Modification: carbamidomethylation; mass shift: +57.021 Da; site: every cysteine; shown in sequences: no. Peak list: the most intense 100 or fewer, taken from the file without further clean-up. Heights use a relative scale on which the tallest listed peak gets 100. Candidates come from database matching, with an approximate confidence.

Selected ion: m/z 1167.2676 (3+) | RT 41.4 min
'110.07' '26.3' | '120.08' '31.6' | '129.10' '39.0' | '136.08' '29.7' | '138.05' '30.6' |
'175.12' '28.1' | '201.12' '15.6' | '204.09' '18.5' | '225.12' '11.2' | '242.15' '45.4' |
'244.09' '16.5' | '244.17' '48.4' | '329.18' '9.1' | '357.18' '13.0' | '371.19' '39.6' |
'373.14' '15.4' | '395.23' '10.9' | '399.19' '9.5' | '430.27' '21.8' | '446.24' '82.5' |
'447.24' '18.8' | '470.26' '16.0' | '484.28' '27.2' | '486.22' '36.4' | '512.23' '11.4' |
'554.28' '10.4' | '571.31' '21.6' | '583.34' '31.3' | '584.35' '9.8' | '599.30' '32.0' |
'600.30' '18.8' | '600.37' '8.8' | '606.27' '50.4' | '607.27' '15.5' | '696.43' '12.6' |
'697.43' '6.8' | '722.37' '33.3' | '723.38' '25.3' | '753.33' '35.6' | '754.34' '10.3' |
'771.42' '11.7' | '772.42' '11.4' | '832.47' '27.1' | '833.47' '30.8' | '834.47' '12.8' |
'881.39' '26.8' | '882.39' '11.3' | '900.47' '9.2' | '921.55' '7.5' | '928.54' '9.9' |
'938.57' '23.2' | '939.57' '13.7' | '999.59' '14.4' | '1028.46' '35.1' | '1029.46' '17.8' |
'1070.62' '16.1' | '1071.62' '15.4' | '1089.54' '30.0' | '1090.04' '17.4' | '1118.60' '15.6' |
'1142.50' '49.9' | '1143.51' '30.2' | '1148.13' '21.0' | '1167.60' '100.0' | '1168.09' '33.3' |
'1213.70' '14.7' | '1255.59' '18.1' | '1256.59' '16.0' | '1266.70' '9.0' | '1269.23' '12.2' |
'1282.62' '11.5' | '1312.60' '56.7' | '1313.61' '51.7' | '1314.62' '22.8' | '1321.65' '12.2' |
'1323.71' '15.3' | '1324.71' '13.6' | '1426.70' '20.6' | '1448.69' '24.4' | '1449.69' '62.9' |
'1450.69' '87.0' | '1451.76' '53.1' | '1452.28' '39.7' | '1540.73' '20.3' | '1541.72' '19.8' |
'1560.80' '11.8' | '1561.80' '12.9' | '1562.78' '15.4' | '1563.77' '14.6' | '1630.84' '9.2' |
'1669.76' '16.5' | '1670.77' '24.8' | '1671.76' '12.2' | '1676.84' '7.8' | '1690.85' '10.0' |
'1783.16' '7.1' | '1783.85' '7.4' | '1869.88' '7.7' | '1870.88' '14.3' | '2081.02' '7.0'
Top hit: LQELVLKNPSGSGPPLSIEDLGLNFQFCPSSR 99%
Mods: only the fixed ones
Chemical formula: C155H247N41O49S
Theoretical neutral mass: 3498.7817 Da
Mass error: -0.2 ppm
Matched intensity: 44%
Bonds covered: 20 of 31
From protein: E3 ubiquitin-protein ligase HECTD1 (HECTD1, Q9ULT8)
Position in protein: 2388-2419
Taxon: Homo sapiens
Observed mass: 3498.781 Da
Order not fixed by the main ion series: L1-Q2, K7-N8, P9-S12, P14-L16, S17-I18, D20-L21, P29-S31
Matched peaks: 120.08 = imm F; 175.12 = y1; 201.12 = int(LS); 225.12 = b2-NH3; 242.15 = b2; 371.19 = b3; 395.23 = int(PPLS); 446.24 = y4; 447.24 = y4 M+1; 470.26 = int(QELV); 484.28 = b4; 583.34 = b5; 584.35 = b5 M+1; 606.27 = y5; 607.27 = y5 M+1; 696.43 = b6; 697.43 = b6 M+1; 753.33 = y6; 754.34 = y6 M+1; 881.39 = y7; 882.39 = y7 M+1; 921.55 = b8-NH3; 938.57 = b8; 939.57 = b8 M+1; 1028.46 = y8; 1029.46 = y8 M+1; 1142.50 = y9; 1143.51 = y9 M+1; 1255.59 = y10; 1256.59 = y10 M+1; 1266.70 = b12; 1312.60 = y11; 1313.61 = y11 M+1; 1314.62 = y11 M+2; 1323.71 = b13; 1540.73 = y13; 1541.72 = y13 M+1; 1669.76 = y14; 1670.77 = y14 M+1; 1671.76 = y14 M+2; 1869.88 = y16; 1870.88 = y16 M+1

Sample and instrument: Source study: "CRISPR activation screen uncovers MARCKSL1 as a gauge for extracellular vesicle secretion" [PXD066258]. Sample source (organism): Homo sapiens. TurboID streptavidin pull-down gel bands; reduction, alkylation, in-gel trypsin digestion. Protease used: trypsin. Method used for fragmentation: HCD.